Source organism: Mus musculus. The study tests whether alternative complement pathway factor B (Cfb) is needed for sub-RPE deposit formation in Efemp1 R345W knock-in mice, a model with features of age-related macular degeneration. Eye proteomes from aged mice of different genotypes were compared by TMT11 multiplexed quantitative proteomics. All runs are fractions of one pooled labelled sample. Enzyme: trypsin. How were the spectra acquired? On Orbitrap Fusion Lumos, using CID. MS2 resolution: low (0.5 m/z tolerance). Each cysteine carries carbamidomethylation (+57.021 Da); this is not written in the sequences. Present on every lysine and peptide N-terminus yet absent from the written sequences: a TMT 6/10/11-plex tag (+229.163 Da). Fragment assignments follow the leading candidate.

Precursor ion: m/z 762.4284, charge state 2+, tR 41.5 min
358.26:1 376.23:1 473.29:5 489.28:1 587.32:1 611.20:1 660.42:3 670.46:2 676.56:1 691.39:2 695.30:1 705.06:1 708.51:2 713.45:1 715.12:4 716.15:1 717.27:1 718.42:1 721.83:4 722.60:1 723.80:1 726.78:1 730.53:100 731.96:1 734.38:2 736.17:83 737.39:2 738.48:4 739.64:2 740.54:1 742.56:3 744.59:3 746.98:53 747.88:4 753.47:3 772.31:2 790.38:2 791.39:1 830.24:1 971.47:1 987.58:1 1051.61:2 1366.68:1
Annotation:
376.23,y1
473.29,y2
587.32,y3
691.39,b5
734.38,y4
753.47,prec-H2O(2+)
Top hit: SATTTVM(ox)NPK, good
Mods: oxidation on M7
Formula: C59[13C]8H116N14[15N]2O21S
Monoisotopic mass: 1522.8431 Da
Precursor mass error: -0.5 ppm
Intensity explained: 4%
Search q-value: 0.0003
Protein's organism: Mus musculus
Measured neutral mass: 1522.842 Da
Order taken from the database: S1-T5